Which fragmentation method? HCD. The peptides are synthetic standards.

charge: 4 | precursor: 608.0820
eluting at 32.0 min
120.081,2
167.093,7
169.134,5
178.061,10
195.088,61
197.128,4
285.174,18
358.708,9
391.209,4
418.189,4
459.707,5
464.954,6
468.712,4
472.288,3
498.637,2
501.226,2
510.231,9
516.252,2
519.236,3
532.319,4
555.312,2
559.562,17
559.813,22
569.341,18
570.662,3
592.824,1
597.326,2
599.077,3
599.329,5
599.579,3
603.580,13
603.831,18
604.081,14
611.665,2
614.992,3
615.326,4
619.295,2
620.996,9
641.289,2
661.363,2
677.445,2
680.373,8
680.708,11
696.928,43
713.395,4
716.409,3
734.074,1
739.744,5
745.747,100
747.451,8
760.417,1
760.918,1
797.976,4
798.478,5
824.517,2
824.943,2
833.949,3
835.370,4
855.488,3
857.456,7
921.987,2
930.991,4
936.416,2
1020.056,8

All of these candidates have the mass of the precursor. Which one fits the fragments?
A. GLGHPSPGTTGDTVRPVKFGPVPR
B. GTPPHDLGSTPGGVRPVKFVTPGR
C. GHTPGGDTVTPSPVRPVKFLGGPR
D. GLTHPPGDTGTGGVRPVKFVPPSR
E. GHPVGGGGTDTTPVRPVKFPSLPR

Option E. A count of matched b and y ions gives 0 for A, 0 for B, 2 for C, 0 for D and 29 for E.

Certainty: 99%
Identified fragments: 745.747 -> y(22)³⁺, 195.088 -> b(2), 696.928 -> y(12)²⁺, 559.813 -> y(22)⁴⁺ iso1, 569.341 -> y(5), 603.831 -> p-NH3⁴⁺, 285.174 -> y(5)²⁺, 559.562 -> y(22)⁴⁺, 604.081 -> p-NH3⁴⁺ iso1, 603.580 -> p-H2O⁴⁺, 680.708 -> y(20)³⁺ iso1, 358.708 -> y(6)²⁺, 510.231 -> b(12)-H2O²⁺, 620.996 -> b(19)³⁺, 1020.056 -> y(20)²⁺, 680.373 -> y(20)³⁺, 747.451 -> y(13)²⁺, 857.456 -> b(18)²⁺, 167.093 -> a(2), 464.954 -> y(12)³⁺, 798.478 -> y(14)²⁺ iso1, 459.707 -> b(11)-H2O²⁺, 169.134 -> internal PV-CO, 197.128 -> internal PV, 532.319 -> y(14)³⁺, 930.991 -> b(19)²⁺, 797.976 -> y(14)²⁺, 468.712 -> b(11)²⁺, 418.189 -> b(10)²⁺, 713.395 -> y(21)³⁺, 391.209 -> b(4), 835.370 -> b(10), 855.488 -> y(15)²⁺, 519.236 -> b(12)²⁺, 570.662 -> y(15)³⁺, 716.409 -> y(6), 472.288 -> y(4), 921.987 -> b(19)-H2O²⁺, 498.637 -> y(13)³⁺, 120.081 -> imm(F), 619.295 -> b(8), 677.445 -> internal PVRPVK, 936.416 -> b(11), 661.363 -> y(19)³⁺